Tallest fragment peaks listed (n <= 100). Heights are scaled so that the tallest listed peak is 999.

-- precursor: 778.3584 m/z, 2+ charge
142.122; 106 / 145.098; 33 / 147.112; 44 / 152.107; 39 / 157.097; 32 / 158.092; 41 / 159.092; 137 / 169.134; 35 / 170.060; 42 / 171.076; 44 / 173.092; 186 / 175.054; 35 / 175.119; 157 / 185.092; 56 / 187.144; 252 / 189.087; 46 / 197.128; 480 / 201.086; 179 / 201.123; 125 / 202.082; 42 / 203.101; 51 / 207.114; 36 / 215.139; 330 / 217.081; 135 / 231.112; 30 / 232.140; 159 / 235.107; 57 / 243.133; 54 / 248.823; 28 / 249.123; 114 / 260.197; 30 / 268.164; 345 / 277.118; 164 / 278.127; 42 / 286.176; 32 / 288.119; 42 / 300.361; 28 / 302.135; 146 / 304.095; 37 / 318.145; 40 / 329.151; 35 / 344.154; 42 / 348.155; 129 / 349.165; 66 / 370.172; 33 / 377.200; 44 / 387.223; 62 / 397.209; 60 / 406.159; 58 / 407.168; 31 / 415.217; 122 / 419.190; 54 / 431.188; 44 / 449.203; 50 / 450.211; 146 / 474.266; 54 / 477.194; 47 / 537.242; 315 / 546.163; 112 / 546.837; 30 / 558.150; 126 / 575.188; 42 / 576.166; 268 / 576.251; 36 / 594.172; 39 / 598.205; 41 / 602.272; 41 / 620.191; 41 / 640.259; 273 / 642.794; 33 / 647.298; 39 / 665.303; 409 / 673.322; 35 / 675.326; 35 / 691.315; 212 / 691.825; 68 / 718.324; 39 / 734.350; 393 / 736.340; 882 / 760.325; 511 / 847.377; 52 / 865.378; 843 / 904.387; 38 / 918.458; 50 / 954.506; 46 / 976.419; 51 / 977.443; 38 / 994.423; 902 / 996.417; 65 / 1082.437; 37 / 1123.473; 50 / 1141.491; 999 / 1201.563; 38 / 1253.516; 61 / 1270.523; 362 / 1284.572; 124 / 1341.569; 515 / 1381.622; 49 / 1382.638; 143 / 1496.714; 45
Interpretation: LTAEFEEAQSTACR
Confidence: near certain
PTMs: none; Formula: C64H102N18O25S; Error: +2.5 ppm; Share of listed intensity explained: 66%; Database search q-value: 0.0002; Protein: Ribosome-binding protein 1 (Rrbp1, F1M853); Location: 1354-1367; Species: Rattus norvegicus
Fragment ions: 175.119 is y1; 278.127 is y2; 349.165 is y3; 450.211 is y4; 537.242 is y5; 665.303 is y6; 736.340 is y7; 865.378 is y8; 994.423 is y9; 1141.491 is y10; 1270.523 is y11; 1341.569 is y12; 215.139 is b2; 286.176 is b3; 415.217 is b4; 158.092 is y1-NH3; 647.298 is y6-H2O; 718.324 is y7-H2O; 847.377 is y8-H2O; 976.419 is y9-H2O; 1123.473 is y10-H2O; 1253.516 is y11-NH3; 197.128 is b2-H2O; 268.164 is b3-H2O; 397.209 is b4-H2O; 673.322 is b6-H2O; 187.144 is a2; 387.223 is a4; 145.098 is internal TA-CO; 171.076 is internal ST-H2O; 173.092 is internal TA; 175.054 is internal AC; 189.087 is internal ST; 201.086 is internal AE; 249.123 is internal EF-CO; 277.118 is internal EF; 302.135 is internal TAE; 348.155 is internal AEF; 406.159 is internal EFE; 449.203 is internal TAEF; 477.194 is internal AEFE

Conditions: Derived from Rattus norvegicus. Sample details: material: beta cell line (insulinoma cells); extract: anti-FLAG co-immunoprecipitate, on-bead tryptic digest. The sample was digested using trypsin. Instrument and fragmentation method: Q Exactive, HCD.